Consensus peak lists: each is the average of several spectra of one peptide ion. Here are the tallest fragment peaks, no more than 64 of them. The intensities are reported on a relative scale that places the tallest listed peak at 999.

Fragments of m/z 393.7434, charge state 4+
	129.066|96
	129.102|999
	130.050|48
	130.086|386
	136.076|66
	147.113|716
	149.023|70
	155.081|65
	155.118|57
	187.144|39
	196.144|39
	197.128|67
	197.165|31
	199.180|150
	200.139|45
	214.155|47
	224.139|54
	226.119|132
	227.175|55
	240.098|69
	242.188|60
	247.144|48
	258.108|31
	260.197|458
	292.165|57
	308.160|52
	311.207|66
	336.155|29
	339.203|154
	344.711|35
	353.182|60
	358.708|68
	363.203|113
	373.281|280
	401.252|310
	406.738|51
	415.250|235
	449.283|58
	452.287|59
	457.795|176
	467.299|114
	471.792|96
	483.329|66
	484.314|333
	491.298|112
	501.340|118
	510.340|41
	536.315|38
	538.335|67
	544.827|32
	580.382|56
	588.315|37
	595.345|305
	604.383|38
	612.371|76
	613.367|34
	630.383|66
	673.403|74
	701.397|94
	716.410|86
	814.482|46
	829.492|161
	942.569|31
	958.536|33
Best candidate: KYAKPGALLEQLLK, 99%
Monoisotopic mass: 1570.9447 Da
Share of listed intensity explained: 72%
Bonds covered: 10 of 13
Peak annotations: 147.113 = y1, 260.197 = y2, 373.281 = y3, 187.144 = y3++, 501.340 = y4, 630.383 = y5, 292.165 = b2, 363.203 = b3, 491.298 = b4, 716.410 = b7, 358.708 = b7++, 829.492 = b8, 415.250 = b8++, 942.569 = b9, 471.792 = b9++, 536.315 = b10++, 129.102 = y1-H2O, 130.086 = y1-NH3, 242.188 = y2-H2O, 483.329 = y4-H2O, 484.314 = y4-NH3, 612.371 = y5-H2O, 406.738 = b8-NH3++, 129.066 = GA internal, 155.081 = PG internal, 199.180 = LL-CO internal, 200.139 = AK internal, 226.119 = PGA internal, 227.175 = LL internal, 240.098 = EQ-H2O internal, 258.108 = EQ internal, 339.203 = PGAL internal, 452.287 = PGALL internal, 136.076 = imm(Y), 613.367 = y5-H2O M+1

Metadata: The analysed material came from Escherichia coli. Fragmentation: HCD.